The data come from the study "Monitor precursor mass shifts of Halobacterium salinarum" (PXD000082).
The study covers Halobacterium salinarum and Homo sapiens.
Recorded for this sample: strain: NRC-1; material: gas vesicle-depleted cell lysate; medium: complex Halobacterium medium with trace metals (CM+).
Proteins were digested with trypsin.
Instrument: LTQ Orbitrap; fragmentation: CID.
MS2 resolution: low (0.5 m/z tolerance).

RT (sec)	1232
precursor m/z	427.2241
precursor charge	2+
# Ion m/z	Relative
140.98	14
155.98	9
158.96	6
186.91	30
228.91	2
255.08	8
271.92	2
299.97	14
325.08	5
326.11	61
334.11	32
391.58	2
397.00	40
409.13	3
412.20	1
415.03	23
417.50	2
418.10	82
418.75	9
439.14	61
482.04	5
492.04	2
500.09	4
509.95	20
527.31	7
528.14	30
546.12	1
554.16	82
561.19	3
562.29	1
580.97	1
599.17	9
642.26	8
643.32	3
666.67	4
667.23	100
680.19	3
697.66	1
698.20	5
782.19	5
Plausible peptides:
#1 ADLDIAVH [secure]
PTMs: none; Formula: C37H60N10O13; Monoisotopic mass: 852.4341 Da; Precursor error: -0.6 ppm; Intensity explained: 87%; Protein: Aldehyde dehydrogenase (aldY2, Q9HRB5); Location: 260-267; Protein's organism: Halobacterium salinarum; Observed mass: 852.434 Da; Cleavage: one end was not made by the enzyme; Residues whose order the peaks leave open: none
Fragment assignments: 155.98 -> y1 +H, 255.08 -> y2 +V, 326.11 -> y3 +A, 439.14 -> y4 +I, 554.16 -> y5 +D, 667.23 -> y6 +L, 334.11 -> y6²⁺, 782.19 -> y7 +D, 391.58 -> y7²⁺, 186.91 -> b2 +AD, 299.97 -> b3 +L, 415.03 -> b4 +D, 528.14 -> b5 +I, 599.17 -> b6 +A, 698.20 -> b7 +V, 325.08 -> y6-H2O²⁺, 397.00 -> b4-H2O, 680.19 -> b7-H2O, 158.96 -> a2, 500.09 -> a5, 418.10 -> p-H2O²⁺